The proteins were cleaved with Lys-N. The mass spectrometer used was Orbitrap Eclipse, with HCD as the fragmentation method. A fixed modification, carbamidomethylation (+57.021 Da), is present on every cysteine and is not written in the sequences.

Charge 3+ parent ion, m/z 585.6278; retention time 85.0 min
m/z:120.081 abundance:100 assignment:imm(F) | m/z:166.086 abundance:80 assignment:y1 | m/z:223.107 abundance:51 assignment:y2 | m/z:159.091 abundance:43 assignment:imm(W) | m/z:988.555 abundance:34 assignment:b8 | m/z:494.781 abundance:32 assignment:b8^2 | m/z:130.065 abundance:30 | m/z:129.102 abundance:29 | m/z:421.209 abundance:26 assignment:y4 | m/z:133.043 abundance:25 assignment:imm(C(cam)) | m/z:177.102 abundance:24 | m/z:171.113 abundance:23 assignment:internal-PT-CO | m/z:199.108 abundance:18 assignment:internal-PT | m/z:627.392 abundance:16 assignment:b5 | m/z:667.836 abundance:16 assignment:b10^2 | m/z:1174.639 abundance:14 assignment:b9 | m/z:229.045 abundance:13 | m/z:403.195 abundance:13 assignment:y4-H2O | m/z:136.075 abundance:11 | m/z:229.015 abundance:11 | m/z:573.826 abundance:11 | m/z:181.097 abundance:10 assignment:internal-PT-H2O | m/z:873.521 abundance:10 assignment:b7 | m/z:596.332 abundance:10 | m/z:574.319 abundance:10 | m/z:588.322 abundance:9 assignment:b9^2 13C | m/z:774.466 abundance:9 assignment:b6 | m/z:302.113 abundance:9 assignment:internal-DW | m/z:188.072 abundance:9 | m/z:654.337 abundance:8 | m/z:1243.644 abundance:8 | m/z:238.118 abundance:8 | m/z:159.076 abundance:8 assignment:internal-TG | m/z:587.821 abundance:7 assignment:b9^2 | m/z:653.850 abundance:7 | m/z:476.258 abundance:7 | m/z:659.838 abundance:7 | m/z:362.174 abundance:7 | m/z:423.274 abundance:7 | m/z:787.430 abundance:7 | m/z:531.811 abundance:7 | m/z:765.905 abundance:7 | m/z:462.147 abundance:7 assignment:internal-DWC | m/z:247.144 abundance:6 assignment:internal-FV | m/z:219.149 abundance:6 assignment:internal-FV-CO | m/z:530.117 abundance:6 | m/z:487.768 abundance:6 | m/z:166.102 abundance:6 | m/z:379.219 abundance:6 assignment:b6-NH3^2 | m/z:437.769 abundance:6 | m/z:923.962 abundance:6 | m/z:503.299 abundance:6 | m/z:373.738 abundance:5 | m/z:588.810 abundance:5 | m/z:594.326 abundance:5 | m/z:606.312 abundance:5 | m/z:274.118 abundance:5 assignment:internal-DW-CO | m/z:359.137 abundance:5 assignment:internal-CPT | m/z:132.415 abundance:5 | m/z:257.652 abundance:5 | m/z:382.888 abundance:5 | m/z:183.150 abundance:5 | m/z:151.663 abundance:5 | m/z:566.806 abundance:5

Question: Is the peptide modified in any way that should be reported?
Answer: No, none to report.

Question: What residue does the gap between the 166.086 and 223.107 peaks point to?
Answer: Between the peaks lies a gap of 57.021, matching glycine (G), for which the residue mass is 57.021.

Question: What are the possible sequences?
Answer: KRTIQFVDWCPTGF (confident, 99%)

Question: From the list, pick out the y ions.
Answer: y1, y2 and y4.